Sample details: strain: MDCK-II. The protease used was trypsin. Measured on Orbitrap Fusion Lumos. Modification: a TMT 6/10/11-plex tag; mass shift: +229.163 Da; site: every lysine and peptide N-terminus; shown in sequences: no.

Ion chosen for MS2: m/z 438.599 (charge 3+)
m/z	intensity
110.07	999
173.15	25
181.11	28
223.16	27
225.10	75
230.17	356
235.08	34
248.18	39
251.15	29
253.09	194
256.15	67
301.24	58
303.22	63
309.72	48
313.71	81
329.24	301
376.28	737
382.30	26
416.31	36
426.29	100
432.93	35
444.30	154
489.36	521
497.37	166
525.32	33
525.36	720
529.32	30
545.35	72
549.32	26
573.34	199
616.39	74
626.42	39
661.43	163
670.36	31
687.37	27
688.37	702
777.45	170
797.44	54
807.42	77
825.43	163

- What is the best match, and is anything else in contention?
  TLEDHLK
Match confidence: 0.95

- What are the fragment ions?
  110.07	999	imm H
173.15	25	n/a
181.11	28	n/a
223.16	27	internal HL-CO
225.10	75	internal DH-CO
230.17	356	cleaved tag
235.08	34	n/a
248.18	39	n/a
251.15	29	internal HL
253.09	194	internal DH
256.15	67	n/a
301.24	58	n/a
303.22	63	a1
309.72	48	n/a
313.71	81	y3++
329.24	301	n/a
376.28	737	y1
382.30	26	n/a
416.31	36	a2
426.29	100	b2-H2O
432.93	35	n/a
444.30	154	b2
489.36	521	y2
497.37	166	n/a
525.32	33	n/a
525.36	720	n/a
529.32	30	n/a
545.35	72	a3
549.32	26	n/a
573.34	199	b3
616.39	74	n/a
626.42	39	y3
661.43	163	n/a
670.36	31	b4-H2O
687.37	27	n/a
688.37	702	b4
777.45	170	n/a
797.44	54	a5
807.42	77	b5-H2O
825.43	163	b5

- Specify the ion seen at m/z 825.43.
  Peak m/z 825.43 -> b5: the first 5 residues (TLEDH), charge 1+.

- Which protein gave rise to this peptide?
  Dystonin (DST, A0A8I3NGF3), residues 1252 to 1258.